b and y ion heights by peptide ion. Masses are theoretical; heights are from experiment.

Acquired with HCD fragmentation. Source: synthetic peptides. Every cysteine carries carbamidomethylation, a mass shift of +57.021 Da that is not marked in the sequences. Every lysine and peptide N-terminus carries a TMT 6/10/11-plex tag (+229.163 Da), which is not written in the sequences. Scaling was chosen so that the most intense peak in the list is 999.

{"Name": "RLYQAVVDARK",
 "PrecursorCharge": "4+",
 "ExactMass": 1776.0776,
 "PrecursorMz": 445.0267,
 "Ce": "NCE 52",
 "MZ": [193.639, 250.181, 266.692, 302.211, 331.713, 359.724, 376.276, 386.271, 395.742, 409.258, 431.261, 458.793, 480.795, 499.355, 587.843, 603.414, 662.419, 701.412, 790.477, 817.509, 861.514, 960.583],
 "i": [559, 70, 60, 849, 260, 10, 999, 320, 939, 70, 450, 30, 100, 80, 60, 30, 330, 80, 270, 20, 120, 30],
 "annotation": ["b(1)(2+)", "b(2)(2+)", "y(2)(2+)", "y(3)(2+)", "b(3)(2+)", "y(4)(2+)", "y(1)", "b(1)", "b(4)(2+)", "y(5)(2+)", "b(5)(2+)", "y(6)(2+)", "b(6)(2+)", "b(2)", "b(8)(2+)", "y(3)", "b(3)", "b(10)(2+)", "b(4)", "y(5)", "b(5)", "b(6)"]}

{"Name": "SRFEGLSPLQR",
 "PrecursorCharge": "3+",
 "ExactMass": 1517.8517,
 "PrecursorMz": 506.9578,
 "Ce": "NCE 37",
 "MZ": [175.119, 237.155, 257.161, 303.178, 375.211, 403.722, 416.262, 460.264, 503.780, 513.314, 552.306, 600.346, 608.848, 672.877, 713.430, 770.452, 806.436, 899.495, 1006.552, 1046.563],
 "i": [999, 110, 110, 50, 110, 90, 100, 140, 729, 480, 160, 320, 230, 140, 80, 270, 60, 80, 80, 70],
 "annotation": ["y(1)", "b(2)(2+)", "y(4)(2+)", "y(2)", "b(4)(2+)", "b(5)(2+)", "y(3)", "b(6)(2+)", "b(7)(2+)", "y(4)", "b(8)(2+)", "y(5)", "b(9)(2+)", "b(10)(2+)", "y(6)", "y(7)", "b(5)", "y(8)", "b(7)", "y(9)"]}

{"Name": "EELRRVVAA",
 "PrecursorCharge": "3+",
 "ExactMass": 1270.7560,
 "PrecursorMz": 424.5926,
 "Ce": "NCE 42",
 "MZ": [161.092, 260.160, 336.219, 359.213, 379.224, 392.761, 457.283, 488.255, 515.330, 556.343, 601.339, 757.441],
 "i": [379, 34, 34, 792, 207, 362, 172, 999, 86, 52, 138, 103],
 "annotation": ["y(2)", "y(3)", "y(6)(2+)", "b(1)", "b(4)(2+)", "y(7)(2+)", "y(8)(2+)", "b(2)", "y(5)", "b(7)(2+)", "b(3)", "b(4)"]}

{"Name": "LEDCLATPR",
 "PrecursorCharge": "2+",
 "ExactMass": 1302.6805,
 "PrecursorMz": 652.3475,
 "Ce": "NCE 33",
 "MZ": [175.119, 272.172, 343.254, 373.219, 444.257, 472.297, 557.341, 587.324, 717.371, 747.354, 832.398, 860.439, 931.476, 961.441, 1032.523, 1129.576],
 "i": [420, 370, 290, 100, 50, 240, 60, 999, 969, 350, 290, 310, 380, 290, 430, 130],
 "annotation": ["y(1)", "y(2)", "b(1)", "y(3)", "y(4)", "b(2)", "y(5)", "b(3)", "y(6)", "b(4)", "y(7)", "b(5)", "b(6)", "y(8)", "b(7)", "b(8)"]}

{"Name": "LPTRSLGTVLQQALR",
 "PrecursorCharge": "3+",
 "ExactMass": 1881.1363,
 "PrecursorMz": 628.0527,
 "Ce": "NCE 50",
 "MZ": [175.119, 288.203, 343.254, 349.232, 359.240, 392.748, 440.307, 449.290, 477.800, 487.299, 528.324, 541.355, 577.858, 615.357, 634.400, 671.402, 698.430, 728.441, 762.459, 770.452, 827.510, 928.557, 954.593, 985.579, 1055.641, 1098.663, 1154.709, 1185.695, 1267.794],
 "i": [899, 80, 999, 70, 100, 40, 50, 20, 70, 120, 310, 130, 230, 150, 90, 20, 50, 210, 10, 40, 120, 70, 30, 230, 80, 80, 70, 120, 20],
 "annotation": ["y(1)", "y(2)", "b(1)", "b(4)(2+)", "y(3)", "b(5)(2+)", "b(2)", "b(6)(2+)", "b(7)(2+)", "y(4)", "b(8)(2+)", "b(3)", "b(9)(2+)", "y(5)", "b(10)(2+)", "y(12)(2+)", "b(11)(2+)", "y(6)", "b(12)(2+)", "y(14)(2+)", "y(7)", "y(8)", "b(7)", "y(9)", "b(8)", "y(10)", "b(9)", "y(11)", "b(10)"]}

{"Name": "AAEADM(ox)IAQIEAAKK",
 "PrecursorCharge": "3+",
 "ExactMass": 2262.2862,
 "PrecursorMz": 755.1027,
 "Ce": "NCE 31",
 "MZ": [301.207, 367.270, 372.244, 376.276, 402.789, 438.308, 501.287, 502.829, 559.371, 572.324, 623.400, 658.919, 687.351, 788.978, 804.571, 834.386, 846.492, 875.608, 882.010, 944.516, 946.532, 947.471, 982.050, 1004.650, 1018.508, 1117.734, 1146.566, 1245.793],
 "i": [430, 110, 220, 739, 260, 999, 440, 440, 539, 230, 310, 519, 829, 310, 470, 679, 70, 639, 160, 100, 80, 220, 120, 759, 360, 380, 170, 160],
 "annotation": ["b(1)", "y(2)(2+)", "b(2)", "y(1)", "y(3)(2+)", "y(4)(2+)", "b(3)", "y(5)(2+)", "y(6)(2+)", "b(4)", "y(7)(2+)", "y(8)(2+)", "b(5)", "y(10)(2+)", "y(3)", "b(6)", "y(11)(2+)", "y(4)", "y(12)(2+)", "b(14)(2+)", "y(13)(2+)", "b(7)", "y(14)(2+)", "y(5)", "b(8)", "y(6)", "b(9)", "y(7)"]}

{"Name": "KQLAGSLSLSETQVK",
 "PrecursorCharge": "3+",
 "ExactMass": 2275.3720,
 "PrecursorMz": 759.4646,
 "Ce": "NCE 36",
 "MZ": [294.218, 352.729, 358.247, 376.276, 414.789, 450.308, 475.344, 478.818, 522.334, 578.876, 587.428, 603.403, 622.392, 678.934, 704.450, 722.450, 786.972, 833.493, 837.496, 899.608, 901.525, 920.525, 951.059, 956.629, 1033.609, 1043.661, 1120.641, 1156.745, 1233.725, 1243.777, 1320.757, 1356.861, 1377.779, 1443.894, 1448.816, 1572.936, 1689.958],
 "i": [40, 20, 140, 679, 190, 220, 470, 220, 739, 509, 70, 280, 999, 270, 460, 270, 230, 250, 110, 80, 100, 539, 60, 60, 160, 120, 210, 80, 30, 110, 20, 30, 50, 20, 40, 20, 10],
 "annotation": ["b(1)(2+)", "y(4)(2+)", "b(2)(2+)", "y(1)", "b(3)(2+)", "b(4)(2+)", "y(2)", "b(5)(2+)", "b(6)(2+)", "b(7)(2+)", "b(1)", "y(3)", "b(8)(2+)", "b(9)(2+)", "y(4)", "b(10)(2+)", "b(11)(2+)", "y(5)", "b(12)(2+)", "b(4)", "b(13)(2+)", "y(6)", "b(14)(2+)", "b(5)", "y(7)", "b(6)", "y(8)", "b(7)", "y(9)", "b(8)", "y(10)", "b(9)", "y(11)", "b(10)", "y(12)", "b(11)", "y(14)"]}

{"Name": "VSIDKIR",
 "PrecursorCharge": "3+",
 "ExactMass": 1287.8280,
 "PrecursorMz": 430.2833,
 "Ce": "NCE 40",
 "MZ": [175.119, 288.203, 323.234, 329.239, 380.748, 416.271, 437.290, 480.806, 501.323, 529.355, 644.382, 760.488, 873.572, 960.604],
 "i": [999, 90, 519, 360, 50, 519, 40, 170, 380, 160, 709, 60, 20, 240],
 "annotation": ["y(1)", "y(2)", "y(3)(2+)", "b(1)", "y(4)(2+)", "b(2)", "y(5)(2+)", "y(6)(2+)", "b(5)(2+)", "b(3)", "b(4)", "y(4)", "y(5)", "y(6)"]}

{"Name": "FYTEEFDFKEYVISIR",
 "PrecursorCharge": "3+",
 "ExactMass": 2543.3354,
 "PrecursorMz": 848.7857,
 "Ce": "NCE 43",
 "MZ": [175.119, 288.203, 375.235, 377.239, 488.319, 540.302, 587.388, 641.350, 692.414, 750.451, 770.392, 833.432, 879.493, 897.953, 899.435, 979.485, 1046.503, 1161.530],
 "i": [889, 140, 250, 999, 180, 400, 130, 310, 440, 410, 390, 170, 270, 360, 390, 120, 90, 330],
 "annotation": ["y(1)", "y(2)", "y(3)", "b(1)", "y(4)", "b(2)", "y(5)", "b(3)", "y(9)(2+)", "y(6)", "b(4)", "b(9)(2+)", "y(7)", "b(10)(2+)", "b(5)", "b(11)(2+)", "b(6)", "b(7)"]}